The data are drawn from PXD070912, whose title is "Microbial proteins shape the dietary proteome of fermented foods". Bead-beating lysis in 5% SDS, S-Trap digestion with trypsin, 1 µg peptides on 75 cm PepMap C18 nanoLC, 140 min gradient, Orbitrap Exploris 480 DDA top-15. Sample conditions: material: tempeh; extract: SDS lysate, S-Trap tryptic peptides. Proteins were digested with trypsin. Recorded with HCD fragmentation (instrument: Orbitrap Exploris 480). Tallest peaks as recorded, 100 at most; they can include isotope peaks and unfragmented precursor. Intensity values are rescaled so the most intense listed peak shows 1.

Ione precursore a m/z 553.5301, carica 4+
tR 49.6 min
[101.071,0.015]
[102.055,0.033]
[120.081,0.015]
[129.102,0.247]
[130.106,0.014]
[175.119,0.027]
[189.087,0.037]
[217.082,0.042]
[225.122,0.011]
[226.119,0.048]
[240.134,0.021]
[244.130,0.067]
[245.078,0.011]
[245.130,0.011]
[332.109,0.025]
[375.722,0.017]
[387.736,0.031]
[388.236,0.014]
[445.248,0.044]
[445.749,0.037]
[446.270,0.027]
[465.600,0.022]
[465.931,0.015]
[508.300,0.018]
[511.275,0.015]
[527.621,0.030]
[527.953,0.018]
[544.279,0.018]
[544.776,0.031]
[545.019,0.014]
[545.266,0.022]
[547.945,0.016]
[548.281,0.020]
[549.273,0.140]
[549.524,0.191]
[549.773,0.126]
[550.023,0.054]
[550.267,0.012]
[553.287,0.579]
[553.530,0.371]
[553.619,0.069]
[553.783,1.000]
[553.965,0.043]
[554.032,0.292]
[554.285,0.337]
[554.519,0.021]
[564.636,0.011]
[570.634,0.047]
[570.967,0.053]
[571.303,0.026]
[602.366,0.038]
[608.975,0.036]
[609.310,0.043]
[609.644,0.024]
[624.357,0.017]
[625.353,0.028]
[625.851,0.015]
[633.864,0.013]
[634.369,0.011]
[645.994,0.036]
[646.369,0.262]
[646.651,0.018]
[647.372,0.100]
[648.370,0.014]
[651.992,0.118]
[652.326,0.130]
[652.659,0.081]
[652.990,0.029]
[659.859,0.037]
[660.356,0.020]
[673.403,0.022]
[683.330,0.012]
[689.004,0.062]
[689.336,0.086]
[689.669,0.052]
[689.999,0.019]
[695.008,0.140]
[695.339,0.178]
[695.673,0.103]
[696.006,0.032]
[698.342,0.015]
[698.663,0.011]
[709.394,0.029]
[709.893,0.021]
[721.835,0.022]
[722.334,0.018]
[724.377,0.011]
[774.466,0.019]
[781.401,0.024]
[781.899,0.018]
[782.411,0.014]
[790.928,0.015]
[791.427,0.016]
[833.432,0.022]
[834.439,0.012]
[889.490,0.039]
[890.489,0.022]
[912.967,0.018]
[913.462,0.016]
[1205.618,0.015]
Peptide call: KEEDEGEQPRPFPFPRPR
Probability correct: 99%
PTMs: none; Explained intensity: 35%; Observed mass: 2210.091 Da; Residues the ladder does not order: G6-E7, P9-F12, P13-P17
Ions assigned: imm(Q) (101.071); imm(E) (102.055); imm(F) (120.081); y1 (175.119); b2-H2O (240.134); y11 3+ (465.600); y11 3+ isotope (465.931); y4-NH3 (508.300); y13 3+ (527.621); y13 3+ isotope (527.953); precursor-NH3 4+ (549.273); precursor-NH3 4+ isotope (549.524); precursor-NH3 4+ 2nd isotope (549.773); precursor-NH3 4+ 3rd isotope (550.023); precursor 4+ (553.530); y14 3+ (570.634); y14 3+ isotope (570.967); y14 3+ 2nd isotope (571.303); y15 3+ (608.975); y15 3+ isotope (609.310); y15 3+ 2nd isotope (609.644); y10-NH3 2+ (625.353); y10-NH3 2+ isotope (625.851); y10 2+ (633.864); y10 2+ isotope (634.369); y16 3+ (651.992); y16 3+ isotope (652.326); y16 3+ 2nd isotope (652.659); y16 3+ 3rd isotope (652.990); y17 3+ (695.008); y17 3+ isotope (695.339); y17 3+ 2nd isotope (695.673); y17 3+ 3rd isotope (696.006); b12 2+ (721.835); b12 2+ isotope (722.334); y13 2+ (790.928); y13 2+ isotope (791.427); y15 2+ (912.967); y15 2+ isotope (913.462)